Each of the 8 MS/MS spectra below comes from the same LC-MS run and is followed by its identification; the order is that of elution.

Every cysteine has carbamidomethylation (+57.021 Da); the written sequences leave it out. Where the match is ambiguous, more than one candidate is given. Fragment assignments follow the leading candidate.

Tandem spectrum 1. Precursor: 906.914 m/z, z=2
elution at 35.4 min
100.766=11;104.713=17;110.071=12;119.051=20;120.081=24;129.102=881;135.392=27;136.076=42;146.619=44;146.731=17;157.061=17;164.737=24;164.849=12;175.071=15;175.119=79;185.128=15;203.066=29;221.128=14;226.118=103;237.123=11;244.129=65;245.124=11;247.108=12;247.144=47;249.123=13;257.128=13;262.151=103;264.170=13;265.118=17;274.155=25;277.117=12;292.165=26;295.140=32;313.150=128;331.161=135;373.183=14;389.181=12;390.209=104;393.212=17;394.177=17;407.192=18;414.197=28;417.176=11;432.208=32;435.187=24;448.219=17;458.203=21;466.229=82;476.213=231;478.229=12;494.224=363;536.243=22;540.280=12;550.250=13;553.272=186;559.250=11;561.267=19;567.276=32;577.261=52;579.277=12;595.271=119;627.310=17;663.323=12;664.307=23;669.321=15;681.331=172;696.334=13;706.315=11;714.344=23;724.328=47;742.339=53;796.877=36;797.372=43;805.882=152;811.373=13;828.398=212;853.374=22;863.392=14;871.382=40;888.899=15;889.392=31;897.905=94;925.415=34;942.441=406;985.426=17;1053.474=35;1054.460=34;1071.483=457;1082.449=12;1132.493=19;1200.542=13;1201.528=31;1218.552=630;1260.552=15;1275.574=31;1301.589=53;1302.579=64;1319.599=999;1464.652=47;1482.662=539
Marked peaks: 120.081 immonium F; 136.076 immonium Y; 175.071 a(2); 175.119 y(1); 203.066 b(2); 221.128 internal-TF-CO; 237.123 internal-YT-CO; 244.129 internal-DK; 245.124 y(2)-NH3; 247.108 internal-YT-H2O; 249.123 internal-TF; 262.151 y(2); 264.170 internal-KY-CO; 265.118 internal-YT; 277.117 internal-FE; 292.165 internal-KY; 313.150 b(3)-H2O; 331.161 b(3); 373.183 y(3)-NH3; 390.209 y(3); 393.212 internal-KYT; 407.192 internal-DKY; 466.229 a(4); 476.213 b(4)-H2O; 494.224 b(4); 536.243 y(8)²⁺; 540.280 internal-KYTF; 553.272 y(4); 567.276 a(5); 577.261 b(5)-H2O; 595.271 b(5); 663.323 y(5)-H2O; 664.307 y(5)-NH3; 681.331 y(5); 714.344 a(6); 724.328 b(6)-H2O; 742.339 b(6); 796.877 y(12)-H2O²⁺; 797.372 y(12)-NH3²⁺; 805.882 y(12)²⁺; 811.373 y(6)-NH3; 828.398 y(6); 853.374 b(7)-H2O; 863.392 y(13)²⁺; 871.382 b(7); 897.905 parent-H2O²⁺; 925.415 y(7)-NH3; 942.441 y(7); 985.426 b(8); 1053.474 y(8)-H2O; 1054.460 y(8)-NH3; 1071.483 y(8); 1132.493 b(9); 1200.542 y(9)-H2O; 1201.528 y(9)-NH3; 1218.552 y(9); 1260.552 b(10); 1301.589 y(10)-H2O; 1302.579 y(10)-NH3; 1319.599 y(10); 1464.652 y(11)-H2O; 1482.662 y(11)
Peptide call: SDKYTFENFQYQSR
Certainty: very high
Intensity explained: 79%; Cleavages seen: 13 of 13

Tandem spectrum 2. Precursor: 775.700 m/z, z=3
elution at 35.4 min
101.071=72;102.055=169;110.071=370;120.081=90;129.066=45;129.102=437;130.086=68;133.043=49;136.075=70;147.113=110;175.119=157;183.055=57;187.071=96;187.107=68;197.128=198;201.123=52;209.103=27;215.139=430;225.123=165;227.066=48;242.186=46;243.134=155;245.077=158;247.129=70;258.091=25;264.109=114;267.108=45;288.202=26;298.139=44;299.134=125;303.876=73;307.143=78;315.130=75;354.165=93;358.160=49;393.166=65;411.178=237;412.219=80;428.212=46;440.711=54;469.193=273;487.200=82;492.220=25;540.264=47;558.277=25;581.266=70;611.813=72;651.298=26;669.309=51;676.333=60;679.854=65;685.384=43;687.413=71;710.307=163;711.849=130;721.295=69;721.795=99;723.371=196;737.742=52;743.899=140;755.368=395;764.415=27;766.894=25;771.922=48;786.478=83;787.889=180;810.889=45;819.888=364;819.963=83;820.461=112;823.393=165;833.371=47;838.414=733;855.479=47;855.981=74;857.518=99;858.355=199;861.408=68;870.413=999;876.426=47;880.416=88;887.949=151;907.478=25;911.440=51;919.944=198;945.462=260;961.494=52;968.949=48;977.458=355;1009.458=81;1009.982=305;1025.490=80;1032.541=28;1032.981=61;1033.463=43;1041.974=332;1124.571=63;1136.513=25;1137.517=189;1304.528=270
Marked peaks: 102.055 a(1); 175.119 y(1); 215.139 a(2); 225.123 b(2)-H2O; 243.134 b(2); 288.202 y(2); 354.165 b(3)-H2O; 358.160 internal-LED; 469.193 b(4)-H2O; 487.200 b(4); 611.813 y(10)²⁺; 669.309 b(6)-H2O; 676.333 y(11)²⁺; 679.854 y(12)-CH4SO²⁺; 711.849 y(12)²⁺; 723.371 y(13)-CH4SO²⁺; 755.368 y(13)²⁺; 787.889 y(14)-CH4SO²⁺; 810.889 y(14)-H2O²⁺; 819.888 y(14)²⁺; 838.414 y(15)-CH4SO²⁺; 861.408 y(15)-H2O²⁺; 870.413 y(15)²⁺; 887.949 y(16)-CH4SO²⁺; 911.440 y(16)-NH3²⁺; 919.944 y(16)²⁺; 945.462 y(17)-CH4SO²⁺; 968.949 y(17)-NH3²⁺; 977.458 y(17)²⁺; 1009.982 y(18)-CH4SO²⁺; 1032.981 y(18)-H2O²⁺; 1033.463 y(18)-NH3²⁺; 1041.974 y(18)²⁺
Peptide call: ELEDVTESAESM[+15.9949]NREVTTLR
Certainty: very high
Intensity explained: 53%; Cleavages seen: 11 of 19

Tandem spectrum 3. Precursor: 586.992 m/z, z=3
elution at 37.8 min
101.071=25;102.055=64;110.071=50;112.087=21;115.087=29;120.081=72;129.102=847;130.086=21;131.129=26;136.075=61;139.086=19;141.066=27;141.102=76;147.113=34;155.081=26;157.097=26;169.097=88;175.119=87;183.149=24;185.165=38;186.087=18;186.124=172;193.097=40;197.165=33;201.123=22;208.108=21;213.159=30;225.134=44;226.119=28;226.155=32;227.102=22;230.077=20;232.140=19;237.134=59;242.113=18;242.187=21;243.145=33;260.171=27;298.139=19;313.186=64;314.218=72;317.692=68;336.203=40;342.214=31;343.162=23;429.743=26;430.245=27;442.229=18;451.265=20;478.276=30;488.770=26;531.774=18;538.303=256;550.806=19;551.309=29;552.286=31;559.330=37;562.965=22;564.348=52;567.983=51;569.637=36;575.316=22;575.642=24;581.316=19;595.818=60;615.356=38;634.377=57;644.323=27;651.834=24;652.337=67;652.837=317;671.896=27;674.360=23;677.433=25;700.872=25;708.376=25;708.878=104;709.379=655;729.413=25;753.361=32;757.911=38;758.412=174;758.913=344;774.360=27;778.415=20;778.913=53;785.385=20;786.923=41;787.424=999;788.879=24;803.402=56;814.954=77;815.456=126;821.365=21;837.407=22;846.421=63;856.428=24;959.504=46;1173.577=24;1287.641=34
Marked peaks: 112.087 immonium R-NH3; 120.081 immonium F; 129.102 internal-GV-CO; 157.097 internal-GV; 169.097 b(2)-NH3; 175.119 y(1); 185.165 internal-VI-CO; 186.124 b(2); 213.159 internal-VI; 225.134 b(3)-H2O; 226.119 b(3)-NH3; 230.077 internal-ND; 232.140 y(2); 243.145 b(3); 314.218 a(4); 317.692 y(5)²⁺; 342.214 b(4); 343.162 internal-IND; 442.229 internal-VIND; 478.276 y(4); 488.770 y(8)²⁺; 538.303 y(9)²⁺; 567.983 y(15)³⁺; 581.316 parent-NH3³⁺; 595.818 y(10)²⁺; 634.377 y(5); 644.323 y(11)-NH3²⁺; 652.837 y(11)²⁺; 700.872 y(12)-NH3²⁺; 709.379 y(12)²⁺; 758.913 y(13)²⁺; 778.415 y(14)-H2O²⁺; 778.913 y(14)-NH3²⁺; 787.424 y(14)²⁺; 846.421 y(7)-NH3; 959.504 y(8)-NH3; 1287.641 y(11)-NH3
Peptide call: GKGVINDVINDRFVGR
Certainty: very high
Intensity explained: 67%; Cleavages seen: 12 of 15

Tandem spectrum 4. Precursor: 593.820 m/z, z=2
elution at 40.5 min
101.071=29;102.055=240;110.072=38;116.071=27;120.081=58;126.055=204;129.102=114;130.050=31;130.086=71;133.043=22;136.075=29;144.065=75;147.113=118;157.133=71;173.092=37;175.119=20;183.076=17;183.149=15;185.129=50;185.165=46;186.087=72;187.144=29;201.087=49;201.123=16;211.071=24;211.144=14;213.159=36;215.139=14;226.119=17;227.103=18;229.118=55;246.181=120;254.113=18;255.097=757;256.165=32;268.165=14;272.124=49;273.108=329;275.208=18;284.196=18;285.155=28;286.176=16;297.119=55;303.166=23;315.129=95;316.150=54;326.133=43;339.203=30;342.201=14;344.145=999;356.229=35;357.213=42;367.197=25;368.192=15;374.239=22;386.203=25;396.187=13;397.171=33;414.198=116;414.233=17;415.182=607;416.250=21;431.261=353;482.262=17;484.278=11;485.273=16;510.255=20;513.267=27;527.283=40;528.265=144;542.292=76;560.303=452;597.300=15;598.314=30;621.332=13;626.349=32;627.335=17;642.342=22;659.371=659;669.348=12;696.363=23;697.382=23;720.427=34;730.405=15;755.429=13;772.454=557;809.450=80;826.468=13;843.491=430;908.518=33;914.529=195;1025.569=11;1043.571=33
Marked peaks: 101.071 immonium Q; 102.055 immonium E; 116.071 a(1); 129.102 y(1)-H2O; 130.086 y(1)-NH3; 144.065 b(1); 147.113 y(1); 157.133 internal-AL-CO; 173.092 internal-EA-CO; 183.076 internal-EA-H2O; 185.129 internal-AL; 185.165 internal-LV-CO; 186.087 internal-GQ; 201.087 internal-EA; 201.123 internal-VE-CO; 213.159 internal-LV; 229.118 internal-VE; 246.181 y(2); 254.113 internal-EAA-H2O; 255.097 b(2)-H2O; 256.165 internal-AAL; 272.124 internal-EAA; 273.108 b(2); 284.196 internal-ALV; 285.155 internal-GQV; 297.119 internal-EGQ-H2O; 315.129 internal-EGQ; 316.150 a(3); 326.133 b(3)-H2O; 342.201 internal-LVE; 344.145 b(3); 356.229 y(3)-H2O; 357.213 y(3)-NH3; 374.239 y(3); 397.171 b(4)-H2O; 414.198 internal-VEGQ; 414.233 y(4)-NH3; 415.182 b(4); 431.261 y(4); 510.255 b(5)-H2O; 528.265 b(5); 542.292 y(5)-H2O; 560.303 y(5); 627.335 b(6); 642.342 y(6)-NH3; 659.371 y(6); 755.429 y(7)-NH3; 772.454 y(7); 826.468 y(8)-NH3; 843.491 y(8); 914.529 y(9); 1025.569 y(10)-H2O; 1043.571 y(10)
Peptide call: [+42.0106]-TEAALVEGQVK
Certainty: very high
Intensity explained: 87%; Cleavages seen: 10 of 10

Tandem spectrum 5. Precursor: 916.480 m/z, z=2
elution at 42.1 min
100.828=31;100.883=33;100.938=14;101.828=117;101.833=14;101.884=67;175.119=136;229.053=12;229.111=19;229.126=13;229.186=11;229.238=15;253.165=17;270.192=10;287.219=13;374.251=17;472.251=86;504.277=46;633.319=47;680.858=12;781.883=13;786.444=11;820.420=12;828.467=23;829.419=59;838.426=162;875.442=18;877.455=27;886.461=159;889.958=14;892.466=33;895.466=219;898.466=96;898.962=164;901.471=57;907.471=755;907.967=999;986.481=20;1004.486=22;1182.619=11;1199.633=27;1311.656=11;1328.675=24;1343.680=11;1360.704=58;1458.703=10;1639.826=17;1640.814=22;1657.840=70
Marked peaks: 175.119 y(1); 253.165 b(2)-NH3; 270.192 b(2); 472.251 b(4); 504.277 y(4); 633.319 y(5); 680.858 y(11)²⁺; 781.883 y(13)²⁺; 820.420 b(14)-H2O²⁺; 828.467 b(7); 829.419 b(14)²⁺; 875.442 y(7); 907.471 parent-H2O²⁺; 907.967 parent-NH3²⁺; 986.481 y(8)-H2O; 1004.486 y(8); 1182.619 b(10)-NH3; 1199.633 b(10); 1311.656 b(11)-NH3; 1328.675 b(11); 1343.680 y(11)-NH3; 1360.704 y(11); 1458.703 y(12)-NH3; 1639.826 b(14)-H2O; 1640.814 b(14)-NH3; 1657.840 b(14)
Peptide call: LRSDLSRELEEISER
Certainty: very high
Intensity explained: 66%; Cleavages seen: 7 of 14

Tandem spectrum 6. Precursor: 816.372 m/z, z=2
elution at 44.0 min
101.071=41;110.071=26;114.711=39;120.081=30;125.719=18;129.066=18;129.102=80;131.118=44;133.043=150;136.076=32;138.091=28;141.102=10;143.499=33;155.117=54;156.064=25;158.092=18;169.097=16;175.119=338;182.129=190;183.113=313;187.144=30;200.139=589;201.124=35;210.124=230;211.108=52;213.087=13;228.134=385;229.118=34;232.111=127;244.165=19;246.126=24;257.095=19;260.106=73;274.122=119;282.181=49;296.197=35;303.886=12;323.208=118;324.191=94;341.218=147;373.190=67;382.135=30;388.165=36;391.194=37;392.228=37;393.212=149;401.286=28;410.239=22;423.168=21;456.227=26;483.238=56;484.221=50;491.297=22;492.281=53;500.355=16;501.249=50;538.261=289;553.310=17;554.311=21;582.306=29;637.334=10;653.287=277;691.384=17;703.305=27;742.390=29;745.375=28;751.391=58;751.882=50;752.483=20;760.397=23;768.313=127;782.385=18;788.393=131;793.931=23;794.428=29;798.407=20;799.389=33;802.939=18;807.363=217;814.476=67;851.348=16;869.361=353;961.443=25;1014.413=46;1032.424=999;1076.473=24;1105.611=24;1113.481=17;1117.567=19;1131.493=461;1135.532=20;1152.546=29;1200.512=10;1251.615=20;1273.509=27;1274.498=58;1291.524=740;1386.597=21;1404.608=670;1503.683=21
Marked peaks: 101.071 a(1); 120.081 immonium F; 133.043 immonium C(cam); 136.076 immonium Y; 158.092 y(1)-NH3; 175.119 y(1); 200.139 a(2); 210.124 b(2)-H2O; 211.108 b(2)-NH3; 228.134 b(2); 232.111 internal-CV-CO; 246.126 internal-IC-CO; 260.106 internal-CV; 274.122 internal-IC; 323.208 b(3)-H2O; 324.191 b(3)-NH3; 341.218 b(3); 373.190 internal-VIC; 391.194 y(3); 423.168 internal-CVY; 483.238 b(4)-H2O; 484.221 b(4)-NH3; 501.249 b(4); 538.261 y(4); 582.306 b(5)-H2O; 653.287 y(5); 745.375 b(6)-H2O; 768.313 y(6); 807.363 parent-H2O²⁺; 851.348 y(7)-H2O; 869.361 y(7); 961.443 b(8)-H2O; 1014.413 y(8)-H2O; 1032.424 y(8); 1076.473 b(9)-H2O; 1113.481 y(9)-H2O; 1131.493 y(9); 1273.509 y(10)-H2O; 1274.498 y(10)-NH3; 1291.524 y(10); 1386.597 y(11)-H2O; 1404.608 y(11); 1503.683 y(12)
Peptide call: QVICVYTDDFTDR
Certainty: very high
Intensity explained: 76%; Cleavages seen: 11 of 12

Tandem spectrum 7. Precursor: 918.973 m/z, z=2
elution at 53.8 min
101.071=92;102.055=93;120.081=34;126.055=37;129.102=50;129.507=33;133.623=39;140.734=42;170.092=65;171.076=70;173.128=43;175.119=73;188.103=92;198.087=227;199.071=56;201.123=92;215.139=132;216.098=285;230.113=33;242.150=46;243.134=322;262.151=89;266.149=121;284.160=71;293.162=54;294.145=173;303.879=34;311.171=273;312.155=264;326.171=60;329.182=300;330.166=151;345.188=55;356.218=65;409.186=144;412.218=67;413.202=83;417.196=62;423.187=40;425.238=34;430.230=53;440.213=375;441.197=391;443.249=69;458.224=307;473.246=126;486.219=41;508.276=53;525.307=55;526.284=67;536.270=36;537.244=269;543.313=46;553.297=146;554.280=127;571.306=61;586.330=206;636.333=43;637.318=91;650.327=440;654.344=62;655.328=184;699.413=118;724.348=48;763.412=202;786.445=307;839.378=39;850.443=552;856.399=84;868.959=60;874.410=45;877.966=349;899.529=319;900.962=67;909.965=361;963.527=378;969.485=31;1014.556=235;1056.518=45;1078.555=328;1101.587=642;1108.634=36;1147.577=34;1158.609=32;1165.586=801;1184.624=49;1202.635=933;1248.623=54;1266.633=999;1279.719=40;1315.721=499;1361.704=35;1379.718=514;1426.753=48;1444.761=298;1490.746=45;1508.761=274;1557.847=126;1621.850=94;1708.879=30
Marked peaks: 101.071 a(1); 102.055 immonium E; 173.128 internal-SL-CO; 175.119 y(1); 188.103 a(2); 198.087 b(2)-H2O; 199.071 b(2)-NH3; 201.123 internal-SL; 215.139 internal-LT; 216.098 b(2); 242.150 internal-LQ; 243.134 internal-LE; 262.151 y(2); 311.171 b(3)-H2O; 312.155 b(3)-NH3; 329.182 b(3); 330.166 internal-SLE; 345.188 y(3)-CH4SO; 356.218 internal-LEL; 409.186 y(3); 417.196 internal-LTSD; 430.230 a(4); 440.213 b(4)-H2O; 441.197 b(4)-NH3; 443.249 internal-SLEL; 458.224 b(4); 473.246 y(4)-CH4SO; 537.244 y(4); 543.313 a(5); 553.297 b(5)-H2O; 554.280 b(5)-NH3; 571.306 b(5); 586.330 y(5)-CH4SO; 650.327 y(5); 654.344 b(6)-H2O; 655.328 b(6)-NH3; 699.413 y(6)-CH4SO; 763.412 y(6); 786.445 y(7)-CH4SO; 850.443 y(7); 856.399 b(8)-H2O; 874.410 b(8); 899.529 y(8)-CH4SO; 909.965 parent-H2O²⁺; 963.527 y(8); 969.485 b(9)-H2O; 1014.556 y(9)-CH4SO; 1056.518 b(10)-H2O; 1078.555 y(9); 1101.587 y(10)-CH4SO; 1147.577 y(10)-H2O; 1165.586 y(10); 1202.635 y(11)-CH4SO; 1248.623 y(11)-H2O; 1266.633 y(11); 1315.721 y(12)-CH4SO; 1361.704 y(12)-H2O; 1379.718 y(12); 1444.761 y(13)-CH4SO; 1490.746 y(13)-H2O; 1508.761 y(13); 1557.847 y(14)-CH4SO; 1621.850 y(14); 1708.879 y(15)
Peptide call: QSLELTSDLSILQM[+15.9949]SR
Certainty: very high
Intensity explained: 86%; Cleavages seen: 15 of 15

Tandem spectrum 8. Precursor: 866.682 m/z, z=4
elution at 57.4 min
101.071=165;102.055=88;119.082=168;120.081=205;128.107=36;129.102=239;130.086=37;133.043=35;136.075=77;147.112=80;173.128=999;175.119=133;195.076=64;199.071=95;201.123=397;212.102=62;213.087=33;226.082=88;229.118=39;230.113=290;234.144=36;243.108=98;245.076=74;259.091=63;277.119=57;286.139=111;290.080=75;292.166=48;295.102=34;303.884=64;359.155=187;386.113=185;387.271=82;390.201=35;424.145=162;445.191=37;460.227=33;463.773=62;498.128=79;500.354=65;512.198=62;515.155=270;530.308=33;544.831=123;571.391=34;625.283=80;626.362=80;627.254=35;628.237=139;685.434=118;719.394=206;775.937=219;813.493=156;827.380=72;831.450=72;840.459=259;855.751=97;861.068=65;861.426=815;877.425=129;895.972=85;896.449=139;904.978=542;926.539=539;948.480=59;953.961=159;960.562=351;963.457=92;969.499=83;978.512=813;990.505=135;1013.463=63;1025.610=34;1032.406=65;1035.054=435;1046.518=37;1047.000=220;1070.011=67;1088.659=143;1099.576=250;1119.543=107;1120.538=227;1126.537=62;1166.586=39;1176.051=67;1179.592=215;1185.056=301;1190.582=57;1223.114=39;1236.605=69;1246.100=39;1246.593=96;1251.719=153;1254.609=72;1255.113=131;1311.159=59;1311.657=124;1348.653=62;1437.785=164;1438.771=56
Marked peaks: 101.071 immonium Q; 102.055 immonium E; 120.081 immonium F; 129.102 y(1)-H2O; 130.086 y(1)-NH3; 136.075 immonium Y; 147.112 y(1); 173.128 a(2); 201.123 b(2); 445.191 b(4); 530.308 y(4); 877.425 y(7); 990.505 y(8); 1070.011 y(17)²⁺; 1119.543 y(9); 1190.582 y(19)²⁺; 1246.100 y(20)-NH3²⁺; 1246.593 y(20)-NH3²⁺ isotope; 1254.609 y(20)²⁺; 1255.113 y(20)²⁺ isotope; 1311.159 y(21)²⁺; 1311.657 y(21)²⁺ isotope; 1348.653 y(11)
Peptide call: TVEDLDGLIQQIYRDQDLTQEIAM[+15.9949]EHFVK
Certainty: very high
Intensity explained: 24%; Cleavages seen: 12 of 28

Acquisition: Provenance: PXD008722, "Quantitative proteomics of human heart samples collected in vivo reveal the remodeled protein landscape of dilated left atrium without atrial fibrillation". The sample was sourced from Homo sapiens. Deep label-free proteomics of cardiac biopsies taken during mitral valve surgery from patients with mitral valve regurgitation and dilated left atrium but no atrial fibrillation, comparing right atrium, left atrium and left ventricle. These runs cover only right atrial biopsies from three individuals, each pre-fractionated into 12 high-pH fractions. Experimental condition: material: right atrium biopsy; clinical group: mitral valve regurgitation; fraction: 2. Proteolysis: trypsin. Fragmentation: HCD; instrument: Q Exactive.